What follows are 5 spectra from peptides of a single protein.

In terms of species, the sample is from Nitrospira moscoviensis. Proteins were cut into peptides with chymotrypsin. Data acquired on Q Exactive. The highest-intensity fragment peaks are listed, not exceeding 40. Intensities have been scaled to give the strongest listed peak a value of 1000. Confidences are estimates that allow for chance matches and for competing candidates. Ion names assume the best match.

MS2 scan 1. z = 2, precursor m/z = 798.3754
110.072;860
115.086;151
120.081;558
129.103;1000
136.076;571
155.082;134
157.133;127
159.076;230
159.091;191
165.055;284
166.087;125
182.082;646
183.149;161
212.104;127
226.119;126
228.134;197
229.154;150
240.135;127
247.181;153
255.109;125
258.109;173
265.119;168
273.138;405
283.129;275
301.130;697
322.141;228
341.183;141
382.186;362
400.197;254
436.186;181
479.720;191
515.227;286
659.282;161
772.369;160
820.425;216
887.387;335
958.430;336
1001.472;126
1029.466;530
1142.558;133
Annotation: 182.082 y1 | 283.129 y2 | 301.130 b2 | 400.197 b3 | 515.227 b4 | 659.282 b6 | 772.369 b7 | 887.387 b8 | 958.430 b9 | 479.720 b9++ | 1029.466 b10 | 1142.558 b11 | 265.119 y2-H2O | 322.141 y3-H2O | 436.186 y4-H2O | 382.186 b3-H2O | 273.138 a2 | 1001.472 a10 | 159.076 internal GT | 228.134 internal LN | 258.109 internal DAA | 110.072 imm. H | 136.076 imm. Y
Top candidate: HYVN(deam)SGIDAALNGTY
Confidence: near certain, 98%

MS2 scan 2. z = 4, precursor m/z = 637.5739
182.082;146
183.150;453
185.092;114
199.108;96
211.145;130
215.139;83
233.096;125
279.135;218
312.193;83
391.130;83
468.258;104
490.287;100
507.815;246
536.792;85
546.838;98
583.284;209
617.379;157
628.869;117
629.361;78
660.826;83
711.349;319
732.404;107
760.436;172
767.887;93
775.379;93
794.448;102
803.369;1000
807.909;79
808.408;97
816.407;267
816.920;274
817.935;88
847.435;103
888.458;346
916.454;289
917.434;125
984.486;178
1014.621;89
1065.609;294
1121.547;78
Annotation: 617.379 y5 | 732.404 y6 | 847.435 y7 | 984.486 y8 | 1121.547 y9 | 660.826 y11++ | 711.349 y12++ | 767.887 y13++ | 468.258 b4 | 583.284 b5 | 803.369 b7 | 916.454 b8 | 807.909 y14-NH3++ | 775.379 a7 | 888.458 a8 | 183.150 internal IP-CO | 211.145 internal IP | 215.139 internal IT | 312.193 internal PIT | 808.408 y14-NH3++ iso1
Top candidate: VRPDDYGIPITAQHHDDKTVRN
Confidence: near certain, 99%

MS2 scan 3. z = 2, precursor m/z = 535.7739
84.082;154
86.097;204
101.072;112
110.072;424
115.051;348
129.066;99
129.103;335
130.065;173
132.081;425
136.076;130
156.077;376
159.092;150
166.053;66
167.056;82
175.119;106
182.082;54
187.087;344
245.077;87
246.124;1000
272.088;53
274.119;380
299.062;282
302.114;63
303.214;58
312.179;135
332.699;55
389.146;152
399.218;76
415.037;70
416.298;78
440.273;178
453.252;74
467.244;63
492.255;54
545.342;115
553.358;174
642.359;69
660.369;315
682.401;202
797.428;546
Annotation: 156.077 y1 | 312.179 y2 | 440.273 y3 | 553.358 y4 | 682.401 y5 | 797.428 y6 | 399.218 y6++ | 492.255 y7++ | 274.119 b2 | 389.146 b3 | 332.699 y5-H2O++ | 246.124 a2 | 245.077 internal DE | 302.114 internal WD | 84.082 imm. K-NH3 | 86.097 imm. L/I | 110.072 imm. H | 159.092 imm. W
Top candidate: SWDEIKRH
Confidence: near certain, 99%

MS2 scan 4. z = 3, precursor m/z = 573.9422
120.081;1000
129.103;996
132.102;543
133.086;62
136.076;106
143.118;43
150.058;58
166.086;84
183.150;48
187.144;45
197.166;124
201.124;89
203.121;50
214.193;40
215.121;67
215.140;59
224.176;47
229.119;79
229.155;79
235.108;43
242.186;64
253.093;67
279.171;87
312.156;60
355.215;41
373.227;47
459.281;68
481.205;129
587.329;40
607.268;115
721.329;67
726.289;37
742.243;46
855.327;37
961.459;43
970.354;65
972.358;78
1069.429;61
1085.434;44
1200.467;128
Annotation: 132.102 y1 | 279.171 y2 | 242.186 b2 | 373.227 b3 | 587.329 b5 | 961.459 b8 | 607.268 b10++ | 721.329 b12++ | 224.176 b2-H2O | 355.215 b3-H2O | 214.193 a2 | 201.124 internal DI-CO | 229.119 internal DI | 253.093 internal HD | 481.205 internal HDID | 120.081 imm. F
Top candidate: KIMVDENMHDIDFL
Confidence: near certain, 99%

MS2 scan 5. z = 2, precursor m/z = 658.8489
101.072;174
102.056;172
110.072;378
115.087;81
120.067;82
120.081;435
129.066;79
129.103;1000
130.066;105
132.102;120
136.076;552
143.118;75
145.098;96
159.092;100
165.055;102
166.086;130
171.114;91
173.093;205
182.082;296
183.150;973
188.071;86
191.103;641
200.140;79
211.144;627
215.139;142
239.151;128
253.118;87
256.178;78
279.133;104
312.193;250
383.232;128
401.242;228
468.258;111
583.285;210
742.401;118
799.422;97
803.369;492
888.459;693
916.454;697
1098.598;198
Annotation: 191.103 y2 | 401.242 y4 | 256.178 b2 | 468.258 b4 | 583.285 b5 | 803.369 b7 | 916.454 b8 | 173.093 y2-H2O | 383.232 y4-H2O | 239.151 b2-NH3 | 888.459 a8 | 312.193 internal PIT | 136.076 imm. Y
Top candidate: VRPDDYGIPITA
Confidence: near certain, 99%

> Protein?
Putative Nitrite oxidoreductase, alpha subunit (NITMOv2_4538, A0A0K2GJY5).

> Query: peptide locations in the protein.
KIMVDENMHDIDFL (365-378), HYVNSGIDAALNGTY (453-467), VRPDDYGIPITA (864-875), VRPDDYGIPITAQHHDDKTVRN (864-885), SWDEIKRH (889-896).

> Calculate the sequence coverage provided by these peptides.
Sequence coverage is 5% (59 of 1145 residues).